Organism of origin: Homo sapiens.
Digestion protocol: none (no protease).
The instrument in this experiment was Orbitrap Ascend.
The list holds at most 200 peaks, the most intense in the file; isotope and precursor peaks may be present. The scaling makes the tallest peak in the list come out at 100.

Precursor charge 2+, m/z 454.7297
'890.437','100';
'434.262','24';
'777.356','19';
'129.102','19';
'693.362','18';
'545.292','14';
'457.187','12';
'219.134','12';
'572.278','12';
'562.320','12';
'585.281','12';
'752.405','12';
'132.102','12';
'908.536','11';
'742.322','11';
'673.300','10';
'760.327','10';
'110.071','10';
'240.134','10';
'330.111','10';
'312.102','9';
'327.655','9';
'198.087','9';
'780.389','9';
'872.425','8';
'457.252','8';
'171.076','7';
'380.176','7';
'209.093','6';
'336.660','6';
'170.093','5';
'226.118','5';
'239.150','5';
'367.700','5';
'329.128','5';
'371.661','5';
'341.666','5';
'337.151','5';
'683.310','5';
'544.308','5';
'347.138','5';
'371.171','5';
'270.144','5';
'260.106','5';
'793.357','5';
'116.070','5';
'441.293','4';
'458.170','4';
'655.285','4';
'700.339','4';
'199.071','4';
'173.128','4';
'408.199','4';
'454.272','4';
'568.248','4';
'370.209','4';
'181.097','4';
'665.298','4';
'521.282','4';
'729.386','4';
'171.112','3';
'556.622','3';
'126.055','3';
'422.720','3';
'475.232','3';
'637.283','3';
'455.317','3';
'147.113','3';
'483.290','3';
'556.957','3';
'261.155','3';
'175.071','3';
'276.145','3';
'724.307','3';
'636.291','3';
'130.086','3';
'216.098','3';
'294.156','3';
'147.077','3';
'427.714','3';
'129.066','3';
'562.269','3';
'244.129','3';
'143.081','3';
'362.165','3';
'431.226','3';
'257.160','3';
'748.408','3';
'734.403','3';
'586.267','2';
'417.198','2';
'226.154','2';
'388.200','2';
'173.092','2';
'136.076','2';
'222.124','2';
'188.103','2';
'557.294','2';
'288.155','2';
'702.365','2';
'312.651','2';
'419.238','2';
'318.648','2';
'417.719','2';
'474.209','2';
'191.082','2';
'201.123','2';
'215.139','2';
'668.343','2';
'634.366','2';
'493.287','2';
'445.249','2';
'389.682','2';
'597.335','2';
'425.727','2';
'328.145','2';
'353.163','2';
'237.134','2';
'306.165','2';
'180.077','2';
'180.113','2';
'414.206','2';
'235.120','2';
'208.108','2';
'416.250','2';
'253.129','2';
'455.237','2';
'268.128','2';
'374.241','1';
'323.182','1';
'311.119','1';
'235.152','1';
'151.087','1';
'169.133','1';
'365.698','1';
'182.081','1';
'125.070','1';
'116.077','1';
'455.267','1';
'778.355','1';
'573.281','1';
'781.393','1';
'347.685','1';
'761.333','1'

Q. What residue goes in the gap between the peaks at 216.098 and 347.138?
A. They sit 131.040 apart, and that matches methionine (M) (residue mass 131.040).

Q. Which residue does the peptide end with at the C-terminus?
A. L/I (leucine or isoleucine).

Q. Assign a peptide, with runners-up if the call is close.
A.
1. QSMQKSSL, near certain, 99%

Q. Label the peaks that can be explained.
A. 132.102: y1; 188.103: a2; 198.087: b2-H2O; 199.071: b2-NH3; 201.123: y2-H2O; 216.098: b2; 219.134: y2; 288.155: y3-H2O; 306.165: y3; 329.128: b3-H2O; 330.111: b3-NH3; 336.660: b6-H2O 2+; 337.151: b6-NH3 2+; 347.138: b3; 380.176: b7-H2O 2+; 388.200: int MQK; 416.250: y4-H2O; 431.226: int QKSS; 434.262: y4; 457.187: b4-H2O; 458.170: b4-NH3; 475.232: int SMQK; 544.308: y5-H2O; 545.292: y5-NH3; 562.320: y5; 585.281: b5-H2O; 586.267: b5-NH3; 673.300: b6-NH3; 693.362: y6; 760.327: b7-NH3; 761.333: b7-NH3 M+1; 777.356: b7; 778.355: b7 M+1; 780.389: y7; 781.393: y7 M+1

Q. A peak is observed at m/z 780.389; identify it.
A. Assignment for m/z 780.389: y7, i.e. the last 7 residues (SMQKSSL), charge 1+.